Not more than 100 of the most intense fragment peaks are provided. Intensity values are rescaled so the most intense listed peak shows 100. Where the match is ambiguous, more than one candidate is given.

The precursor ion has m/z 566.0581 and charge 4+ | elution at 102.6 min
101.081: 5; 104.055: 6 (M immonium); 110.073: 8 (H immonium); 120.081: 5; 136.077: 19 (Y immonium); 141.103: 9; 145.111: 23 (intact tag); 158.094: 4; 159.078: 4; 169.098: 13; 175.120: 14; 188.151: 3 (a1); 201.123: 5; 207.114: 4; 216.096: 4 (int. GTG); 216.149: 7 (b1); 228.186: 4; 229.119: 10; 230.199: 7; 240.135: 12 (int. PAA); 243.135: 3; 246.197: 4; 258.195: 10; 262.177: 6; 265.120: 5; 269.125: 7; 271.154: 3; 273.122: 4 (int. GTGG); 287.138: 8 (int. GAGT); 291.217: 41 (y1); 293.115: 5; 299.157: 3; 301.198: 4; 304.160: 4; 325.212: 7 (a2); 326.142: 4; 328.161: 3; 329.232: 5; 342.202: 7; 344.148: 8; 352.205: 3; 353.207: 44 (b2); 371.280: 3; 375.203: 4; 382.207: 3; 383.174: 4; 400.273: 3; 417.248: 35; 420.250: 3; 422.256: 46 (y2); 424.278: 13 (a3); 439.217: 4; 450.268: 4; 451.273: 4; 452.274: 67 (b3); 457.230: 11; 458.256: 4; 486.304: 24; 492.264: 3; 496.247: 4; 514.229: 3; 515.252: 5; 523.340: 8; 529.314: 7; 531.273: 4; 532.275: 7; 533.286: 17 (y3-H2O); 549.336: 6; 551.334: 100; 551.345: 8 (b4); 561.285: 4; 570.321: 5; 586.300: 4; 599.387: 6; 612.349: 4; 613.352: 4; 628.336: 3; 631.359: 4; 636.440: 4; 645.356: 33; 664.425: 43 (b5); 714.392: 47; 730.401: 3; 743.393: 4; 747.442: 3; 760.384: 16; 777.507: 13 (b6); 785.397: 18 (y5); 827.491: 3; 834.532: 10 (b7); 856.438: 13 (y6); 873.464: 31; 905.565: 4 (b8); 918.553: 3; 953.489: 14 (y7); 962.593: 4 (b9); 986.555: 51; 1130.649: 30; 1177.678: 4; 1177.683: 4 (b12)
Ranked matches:
#1 (+144.10)-AHVVILGAGTGGMPAAYEMK(+144.10) (0.99)
Modifications: an iTRAQ 4-plex tag on the N-terminus and an iTRAQ 4-plex tag on K20; Formula: C95[13C]6H165N25[15N]2O27S2; Intensity explained: 40%; Bond coverage: 15 of 19; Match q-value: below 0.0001; Source protein: Sulfide-quinone reductase (AFE_1792, B7JBP8); Residues whose order the peaks leave open: T10-G12, A16-E18
Probable second peptide in the scan: (+144.10)-LLDLDIER (2+), giving y1 175.12, y2 304.16, b2 371.28, y3 417.25, b3 486.30, y4 532.28, b4 599.39, y5 645.36, y6 760.38, y7 873.46

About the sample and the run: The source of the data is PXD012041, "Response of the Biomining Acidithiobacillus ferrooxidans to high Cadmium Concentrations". The material is from Acidithiobacillus ferrooxidans ATCC 53993. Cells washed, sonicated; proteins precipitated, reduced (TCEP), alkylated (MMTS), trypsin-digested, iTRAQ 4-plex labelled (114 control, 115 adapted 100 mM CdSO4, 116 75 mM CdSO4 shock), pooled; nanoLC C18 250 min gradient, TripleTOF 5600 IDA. Sample details: strain: ATCC 53993; material: cells; itraq mix: control (114), adapted to 100 mM CdSO4 (115), 60 min shock in 75 mM CdSO4 (116). Peptides were produced with trypsin as the protease. Acquisition instrument: TripleTOF 5600.